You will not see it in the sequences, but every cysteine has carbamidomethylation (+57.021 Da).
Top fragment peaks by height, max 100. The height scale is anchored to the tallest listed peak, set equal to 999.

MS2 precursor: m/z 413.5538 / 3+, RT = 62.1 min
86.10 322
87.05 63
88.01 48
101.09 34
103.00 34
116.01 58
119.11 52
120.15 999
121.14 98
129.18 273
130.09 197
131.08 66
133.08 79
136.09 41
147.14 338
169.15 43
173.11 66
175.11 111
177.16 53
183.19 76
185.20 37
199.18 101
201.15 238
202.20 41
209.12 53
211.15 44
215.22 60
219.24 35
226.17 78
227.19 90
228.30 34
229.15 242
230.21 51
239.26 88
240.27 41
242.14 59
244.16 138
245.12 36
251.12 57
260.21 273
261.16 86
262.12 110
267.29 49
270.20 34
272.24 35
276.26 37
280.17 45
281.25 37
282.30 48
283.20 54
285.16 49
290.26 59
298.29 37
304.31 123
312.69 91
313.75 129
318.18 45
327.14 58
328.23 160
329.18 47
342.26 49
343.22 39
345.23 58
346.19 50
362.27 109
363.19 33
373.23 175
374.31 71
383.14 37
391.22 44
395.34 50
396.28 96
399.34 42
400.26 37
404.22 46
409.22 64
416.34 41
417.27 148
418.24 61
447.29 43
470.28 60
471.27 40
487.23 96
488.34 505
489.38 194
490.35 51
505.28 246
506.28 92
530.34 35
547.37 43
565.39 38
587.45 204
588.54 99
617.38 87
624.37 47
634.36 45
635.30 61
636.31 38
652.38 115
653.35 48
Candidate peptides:
1. DKTCFVDLLK [secure, 99%]
Modified residues: only the fixed ones; Formula: C55H91N13O17S; Theoretical neutral mass: 1237.6377 Da; Precursor error: +1.5 ppm; Source protein: IMC sub-compartment protein ISP1 (ISP1, A0A125YZB4); Protein positions: 163-172; Species: Toxoplasma gondii; Neutral mass: 1237.640 Da; Order not fixed by the main ion series: D1-K2
Marked peaks: 86.10 (imm. L/I); 120.15 (imm. F); 129.18 (y(1)-H2O); 147.14 (y(1)); 244.16 (b(2)); 260.21 (y(2)); 345.23 (b(3)); 373.23 (y(3)); 487.23 (b(4)-H2O); 488.34 (y(4)); 489.38 (y(4) M+1); 505.28 (b(4)); 506.28 (b(4) M+1); 587.45 (y(5)); 588.54 (y(5) M+1); 652.38 (b(5)); 653.35 (b(5) M+1)

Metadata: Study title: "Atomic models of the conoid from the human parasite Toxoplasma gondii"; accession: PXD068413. Origin (species): Toxoplasma gondii. Protein digestion was performed with trypsin. Tandem mass spectra were obtained on Orbitrap Eclipse. Low-resolution MS/MS; allow 0.5 m/z on fragment masses.